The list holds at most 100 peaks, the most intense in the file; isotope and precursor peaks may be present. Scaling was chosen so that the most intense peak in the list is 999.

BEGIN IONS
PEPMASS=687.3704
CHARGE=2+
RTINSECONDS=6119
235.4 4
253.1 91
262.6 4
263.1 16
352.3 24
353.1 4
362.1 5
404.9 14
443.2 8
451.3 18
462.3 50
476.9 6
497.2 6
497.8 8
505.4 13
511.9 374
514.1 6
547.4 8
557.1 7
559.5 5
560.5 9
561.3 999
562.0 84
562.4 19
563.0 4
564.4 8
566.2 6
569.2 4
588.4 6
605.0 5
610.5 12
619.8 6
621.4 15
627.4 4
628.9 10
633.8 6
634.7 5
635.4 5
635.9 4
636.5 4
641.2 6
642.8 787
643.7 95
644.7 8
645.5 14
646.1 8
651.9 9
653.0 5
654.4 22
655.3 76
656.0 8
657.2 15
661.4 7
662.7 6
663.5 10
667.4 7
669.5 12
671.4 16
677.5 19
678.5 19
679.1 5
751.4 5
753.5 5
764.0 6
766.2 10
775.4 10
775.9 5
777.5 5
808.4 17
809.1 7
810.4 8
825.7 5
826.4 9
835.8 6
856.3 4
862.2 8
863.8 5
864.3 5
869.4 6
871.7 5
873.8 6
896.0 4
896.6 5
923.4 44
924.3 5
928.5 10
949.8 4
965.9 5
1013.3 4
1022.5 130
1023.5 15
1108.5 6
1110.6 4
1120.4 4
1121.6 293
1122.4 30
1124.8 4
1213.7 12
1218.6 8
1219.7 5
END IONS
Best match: (+304.21)-TVTAMDVVYA (confidence 0.90)
Modifications: a TMTpro tag on the N-terminus
Formula: C55[13C]7H101N11[15N]2O19S
Error: +2.1 ppm
Explained intensity: 16%
Specificity: one end was not made by the enzyme
Order not fixed by the main ion series: T1-D6, Y9-A10
Ions assigned: y2 = 253.1, y3 = 352.3, b6 = 923.4, b7 = 1022.5, b8 = 1121.6, y3 M+1 = 353.1, b6 M+1 = 924.3, b7 M+1 = 1023.5

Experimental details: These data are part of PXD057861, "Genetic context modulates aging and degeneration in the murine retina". This sample is of Mus musculus origin. Sample conditions: material: retina; mixed conditions: nine mouse strains at 4, 12 and 18 months, both sexes, plus pooled carrier channel. Cleaved with trypsin. Which instrument and fragmentation? Orbitrap Eclipse and CID. Low-resolution MS/MS; allow 0.5 m/z on fragment masses.